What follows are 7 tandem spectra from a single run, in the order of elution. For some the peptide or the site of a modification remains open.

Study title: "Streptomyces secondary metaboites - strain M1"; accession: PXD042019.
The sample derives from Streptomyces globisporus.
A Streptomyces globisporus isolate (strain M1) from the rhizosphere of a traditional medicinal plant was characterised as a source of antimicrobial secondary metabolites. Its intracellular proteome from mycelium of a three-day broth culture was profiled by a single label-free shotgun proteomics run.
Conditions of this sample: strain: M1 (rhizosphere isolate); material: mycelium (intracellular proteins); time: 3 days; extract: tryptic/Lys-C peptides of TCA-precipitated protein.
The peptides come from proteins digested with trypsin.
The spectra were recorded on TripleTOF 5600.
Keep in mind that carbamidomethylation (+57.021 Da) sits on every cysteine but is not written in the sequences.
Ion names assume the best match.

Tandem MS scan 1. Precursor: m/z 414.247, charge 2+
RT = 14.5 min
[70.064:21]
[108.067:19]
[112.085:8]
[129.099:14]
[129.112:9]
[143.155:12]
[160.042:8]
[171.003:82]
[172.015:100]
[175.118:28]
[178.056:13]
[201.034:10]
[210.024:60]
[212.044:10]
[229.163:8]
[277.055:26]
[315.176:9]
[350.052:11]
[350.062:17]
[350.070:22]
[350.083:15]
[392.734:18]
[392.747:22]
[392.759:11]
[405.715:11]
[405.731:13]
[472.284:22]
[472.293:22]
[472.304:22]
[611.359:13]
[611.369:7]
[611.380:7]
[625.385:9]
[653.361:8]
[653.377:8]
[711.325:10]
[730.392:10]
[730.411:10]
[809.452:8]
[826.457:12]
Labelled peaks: -
Leading candidate: not identified
Neutral mass: 826.479 Da

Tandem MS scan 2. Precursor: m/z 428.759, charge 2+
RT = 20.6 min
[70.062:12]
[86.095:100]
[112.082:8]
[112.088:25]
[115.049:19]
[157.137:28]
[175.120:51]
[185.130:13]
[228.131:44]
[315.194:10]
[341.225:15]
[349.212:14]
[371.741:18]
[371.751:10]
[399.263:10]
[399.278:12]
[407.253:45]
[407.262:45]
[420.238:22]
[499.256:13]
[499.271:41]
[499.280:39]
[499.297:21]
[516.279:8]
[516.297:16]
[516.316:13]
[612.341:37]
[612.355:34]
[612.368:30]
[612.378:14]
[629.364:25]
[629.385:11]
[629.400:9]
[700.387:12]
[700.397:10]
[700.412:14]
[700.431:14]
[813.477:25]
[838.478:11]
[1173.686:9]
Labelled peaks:
86.095 → Imm-L/I
175.120 → y1
228.131 → b2
499.271 → y4-NH3
612.355 → y5-NH3
112.088 → Imm-R-NH3
420.238 → parent-NH3++
115.049 → b1
371.741 → y6++
516.297 → y4
341.225 → b3
185.130 → int LA
629.385 → y5
315.194 → y5++
Leading candidate: [Carbamyl]-AILANRR (confidence 90%)
Mods: carbamylation on the N-terminus
Theoretical neutral mass: 855.5039 Da
Cleavages seen: 4 of 6
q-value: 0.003
Source protein: Large ribosomal subunit protein bL34 (rpmH, A0A2U8NPA7)
Protein's organism: Streptomyces globisporus
Neutral mass: 855.503 Da

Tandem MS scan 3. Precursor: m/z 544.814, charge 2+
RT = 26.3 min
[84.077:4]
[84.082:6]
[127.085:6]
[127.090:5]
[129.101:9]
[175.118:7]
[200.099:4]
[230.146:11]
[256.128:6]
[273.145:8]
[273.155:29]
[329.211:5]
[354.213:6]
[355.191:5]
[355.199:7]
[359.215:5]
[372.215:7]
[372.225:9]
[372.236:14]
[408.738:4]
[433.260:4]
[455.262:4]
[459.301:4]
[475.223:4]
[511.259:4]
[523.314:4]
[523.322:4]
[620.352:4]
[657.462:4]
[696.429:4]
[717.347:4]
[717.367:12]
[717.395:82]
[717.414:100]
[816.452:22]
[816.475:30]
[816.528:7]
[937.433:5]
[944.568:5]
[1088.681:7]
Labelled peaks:
717.395 → y6
816.475 → y7
273.155 → b2
372.225 → b3
175.118 → y1
355.199 → b3-NH3
256.128 → b2-NH3
84.082 → Imm-K-NH3
354.213 → b3-H2O
944.568 → y8
408.738 → y7++
620.352 → y5
Leading candidate: [Carbamyl]-TKVPFQVAR (confidence 60%)
Neutral mass: 1087.613 Da

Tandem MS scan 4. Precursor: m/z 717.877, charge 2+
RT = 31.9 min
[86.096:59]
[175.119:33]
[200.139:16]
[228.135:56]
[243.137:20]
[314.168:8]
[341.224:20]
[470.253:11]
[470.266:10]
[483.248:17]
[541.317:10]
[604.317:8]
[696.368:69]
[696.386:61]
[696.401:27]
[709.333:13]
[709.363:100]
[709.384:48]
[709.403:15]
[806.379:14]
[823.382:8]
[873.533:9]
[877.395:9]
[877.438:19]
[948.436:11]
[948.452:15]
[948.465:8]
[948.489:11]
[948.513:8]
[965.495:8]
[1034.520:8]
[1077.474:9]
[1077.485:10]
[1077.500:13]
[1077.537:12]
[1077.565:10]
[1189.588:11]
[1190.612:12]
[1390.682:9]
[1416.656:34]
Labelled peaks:
709.363 → parent-NH3++
86.096 → Imm-L/I
228.135 → b2
175.119 → y1
243.137 → int LE
341.224 → b3
877.438 → y8-NH3
483.248 → y9++
200.139 → a2
806.379 → y7-NH3
1077.500 → y10-NH3
1190.612 → y11-NH3
1189.588 → y11-H2O
470.266 → b4
965.495 → y9
948.465 → y9-NH3
604.317 → y11++
Leading candidate: [Carbamyl]-AILEAASGYRGQR (confidence 35%)
Neutral mass: 1433.739 Da

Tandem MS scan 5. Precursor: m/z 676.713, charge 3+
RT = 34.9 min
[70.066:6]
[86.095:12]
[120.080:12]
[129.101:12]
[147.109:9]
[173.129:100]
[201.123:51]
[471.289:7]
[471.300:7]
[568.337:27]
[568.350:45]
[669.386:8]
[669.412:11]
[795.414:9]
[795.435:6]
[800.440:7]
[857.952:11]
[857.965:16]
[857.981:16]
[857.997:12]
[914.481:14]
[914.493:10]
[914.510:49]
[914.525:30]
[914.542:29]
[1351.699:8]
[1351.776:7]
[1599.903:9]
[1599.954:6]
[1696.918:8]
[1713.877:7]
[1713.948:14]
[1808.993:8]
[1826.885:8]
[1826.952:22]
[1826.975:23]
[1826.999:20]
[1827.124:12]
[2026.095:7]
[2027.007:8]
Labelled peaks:
173.129 → a2
201.123 → b2
914.510 → y17++
568.350 → y5
857.965 → y16++
120.080 → Imm-F
86.095 → Imm-L/I
129.101 → y1-H2O
1599.903 → y15
1696.918 → y16-H2O
669.386 → y6
471.289 → y4
800.440 → y15++
70.066 → Imm-P
Leading candidate: TVLN[Deamidated]GTRIPATSFTPPQVK (confidence 85%)
Mods: deamidation on N4
Theoretical neutral mass: 2027.1051 Da
Cleavages seen: 6 of 18
Neutral mass: 2027.117 Da

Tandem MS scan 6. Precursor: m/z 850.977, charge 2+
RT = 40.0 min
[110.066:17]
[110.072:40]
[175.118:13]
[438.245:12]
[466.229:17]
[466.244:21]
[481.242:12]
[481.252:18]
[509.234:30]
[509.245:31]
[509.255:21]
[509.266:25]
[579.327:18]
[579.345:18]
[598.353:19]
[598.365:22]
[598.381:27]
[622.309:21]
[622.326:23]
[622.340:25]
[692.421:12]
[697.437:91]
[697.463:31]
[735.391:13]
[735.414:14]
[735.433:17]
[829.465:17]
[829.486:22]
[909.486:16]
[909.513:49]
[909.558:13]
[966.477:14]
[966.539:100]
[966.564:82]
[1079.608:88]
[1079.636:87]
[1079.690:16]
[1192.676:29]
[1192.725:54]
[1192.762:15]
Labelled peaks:
966.539 → y9
697.437 → y6
1079.608 → y10
1192.725 → y11
909.513 → y8
110.072 → Imm-H
509.245 → b5
622.326 → b6
598.365 → y5
481.252 → a5
735.414 → b7
175.118 → y1
Leading candidate: [Carbamyl]-IASGHLLGPDVPVNLR (confidence 35%)
Neutral mass: 1699.939 Da

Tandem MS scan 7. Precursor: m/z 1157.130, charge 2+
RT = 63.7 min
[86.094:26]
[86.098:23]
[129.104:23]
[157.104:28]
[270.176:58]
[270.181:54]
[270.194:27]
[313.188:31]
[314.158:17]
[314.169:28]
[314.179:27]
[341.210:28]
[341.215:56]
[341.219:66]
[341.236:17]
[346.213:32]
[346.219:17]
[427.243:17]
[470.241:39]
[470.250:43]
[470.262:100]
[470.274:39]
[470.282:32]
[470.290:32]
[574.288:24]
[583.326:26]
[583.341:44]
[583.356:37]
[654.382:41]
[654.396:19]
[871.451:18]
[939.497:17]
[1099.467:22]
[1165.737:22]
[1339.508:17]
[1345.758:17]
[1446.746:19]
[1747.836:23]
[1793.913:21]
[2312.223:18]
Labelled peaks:
470.262 → b4
341.219 → b3
270.181 → b2
583.341 → b5
654.382 → b6
346.213 → y3
314.169 → int LAE
129.104 → a1
86.098 → Imm-L/I
1446.746 → y14
Leading candidate: [Carbamyl]-ILAELAVNDANAFAALVEVAQK (confidence 40%)
Neutral mass: 2312.245 Da